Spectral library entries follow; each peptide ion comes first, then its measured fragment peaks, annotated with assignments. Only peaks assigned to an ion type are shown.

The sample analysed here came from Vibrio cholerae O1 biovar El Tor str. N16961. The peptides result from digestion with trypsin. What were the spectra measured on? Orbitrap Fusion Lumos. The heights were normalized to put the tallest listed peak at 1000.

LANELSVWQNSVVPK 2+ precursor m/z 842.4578
101.071,146 "imm. Q"
129.103,159 "y1-H2O"
147.113,171 "y1"
185.129,183 "b2"
226.155,159 "y2-H2O"
244.166,1000 "y2"
299.172,234 "b3"
330.141,515 "internal-QNS"
343.235,202 "y3"
357.178,207 "internal-NEL"
400.219,157 "a4"
411.190,176 "b4-NH3"
428.216,298 "b4"
957.518,369 "y8"
1143.618,339 "y10"
ID confidence: firm